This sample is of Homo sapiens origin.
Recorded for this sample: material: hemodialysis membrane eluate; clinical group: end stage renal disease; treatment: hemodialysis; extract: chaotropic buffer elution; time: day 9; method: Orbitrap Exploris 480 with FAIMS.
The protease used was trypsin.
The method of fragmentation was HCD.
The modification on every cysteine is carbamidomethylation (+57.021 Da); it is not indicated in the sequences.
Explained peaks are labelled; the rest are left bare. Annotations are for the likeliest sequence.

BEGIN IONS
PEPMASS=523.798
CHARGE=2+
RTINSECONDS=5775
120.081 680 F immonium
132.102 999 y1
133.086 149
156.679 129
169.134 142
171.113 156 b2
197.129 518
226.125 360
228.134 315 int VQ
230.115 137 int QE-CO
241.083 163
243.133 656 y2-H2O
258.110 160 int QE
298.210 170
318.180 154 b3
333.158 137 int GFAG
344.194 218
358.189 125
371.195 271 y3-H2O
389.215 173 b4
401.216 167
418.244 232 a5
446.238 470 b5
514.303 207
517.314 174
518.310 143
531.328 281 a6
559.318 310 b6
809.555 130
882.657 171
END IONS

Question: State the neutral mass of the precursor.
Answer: (m/z − 1.00728) × 2 = 1045.581 Da.

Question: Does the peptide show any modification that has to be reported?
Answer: None.

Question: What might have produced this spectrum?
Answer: LGFAGLVQEI (confidence 99%)

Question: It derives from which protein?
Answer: T-complex protein 1 subunit epsilon (CCT5, P48643), residues 353 to 362.

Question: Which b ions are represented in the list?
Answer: b2, b3, b4, b5 and b6.

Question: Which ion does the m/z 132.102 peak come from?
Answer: m/z 132.102 is identified as y1, representing the last residue (I), charge 1+.